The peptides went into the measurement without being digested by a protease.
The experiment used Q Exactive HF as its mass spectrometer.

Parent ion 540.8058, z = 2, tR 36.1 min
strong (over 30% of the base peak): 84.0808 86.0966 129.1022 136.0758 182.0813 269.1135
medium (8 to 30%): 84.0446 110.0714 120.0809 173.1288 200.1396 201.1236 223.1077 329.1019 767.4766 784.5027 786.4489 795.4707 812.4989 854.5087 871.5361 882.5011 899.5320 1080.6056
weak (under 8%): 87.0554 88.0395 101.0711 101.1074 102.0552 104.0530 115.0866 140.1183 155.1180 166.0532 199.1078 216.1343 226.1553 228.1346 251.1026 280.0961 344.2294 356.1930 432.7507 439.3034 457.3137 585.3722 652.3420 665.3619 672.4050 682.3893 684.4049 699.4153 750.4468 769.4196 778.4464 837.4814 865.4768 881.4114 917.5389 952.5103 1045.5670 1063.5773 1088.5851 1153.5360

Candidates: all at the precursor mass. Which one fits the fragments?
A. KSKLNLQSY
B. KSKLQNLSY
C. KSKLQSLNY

B fits best. Matching b and y ions: 9 for A, 11 for B and 9 for C.

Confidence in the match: very strong, 99%
Explained peaks:
84.04  Q-NH3 immonium
84.08  K-NH3 immonium
86.10  L/I immonium
87.06  N immonium
101.07  Q immonium
101.11  a1
136.08  Y immonium
182.08  y1
199.11  b2-NH3
216.13  b2
251.10  y2-H2O
269.11  y2
344.23  b3
356.19  int(LQN)
439.30  b4-H2O
457.31  b4
585.37  b5
682.39  b6-NH3
699.42  b6
784.50  a7
795.47  b7-NH3
812.50  b7
865.48  y7
871.54  a8
882.50  b8-NH3
899.53  b8
952.51  y8
1080.61  precursor